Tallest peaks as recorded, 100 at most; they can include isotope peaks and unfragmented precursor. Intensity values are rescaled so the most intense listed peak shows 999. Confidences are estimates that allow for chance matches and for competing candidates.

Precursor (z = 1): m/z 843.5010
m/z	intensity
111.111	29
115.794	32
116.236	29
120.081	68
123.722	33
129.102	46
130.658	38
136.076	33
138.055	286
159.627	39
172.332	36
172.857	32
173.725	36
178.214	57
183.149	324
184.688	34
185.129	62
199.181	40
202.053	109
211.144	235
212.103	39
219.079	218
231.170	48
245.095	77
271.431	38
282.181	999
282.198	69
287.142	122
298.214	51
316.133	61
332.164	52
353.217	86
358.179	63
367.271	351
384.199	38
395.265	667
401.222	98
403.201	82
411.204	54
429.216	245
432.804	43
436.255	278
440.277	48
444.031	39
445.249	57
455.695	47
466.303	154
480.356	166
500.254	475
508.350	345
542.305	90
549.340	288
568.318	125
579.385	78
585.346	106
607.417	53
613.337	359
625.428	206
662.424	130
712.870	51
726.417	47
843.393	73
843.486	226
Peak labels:
231.17  y2
625.43  y6
219.08  b2
316.13  b3
429.22  b4
500.25  b5
613.34  b6
726.42  b7
411.20  b4-H2O
436.26  b5-CH4SO
549.34  b6-CH4SO
662.42  b7-CH4SO
401.22  a4
585.35  a6
282.18  PLA internal
298.21  LAL internal
358.18  M[Oxidation]PL internal
395.27  PLAL internal
508.35  PLALL internal
Proposed peptides:
1. AM[Oxidation]PLALLV 0.99
Formula: C39H70N8O10S
Precursor error: +0.2 ppm
Cleavages seen: 6 of 7
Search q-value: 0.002
Organism: Homo sapiens
Precursor neutral mass: 842.494 Da
Stretches of unproven order: A1-M2

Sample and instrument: This sample is of Homo sapiens origin. Experimental condition: extract: HLA-I bound peptides (immunoprecipitation). Take into account that no protease digestion was applied to these peptides. Instrument used: Orbitrap Fusion Lumos. Fragmentation used: HCD.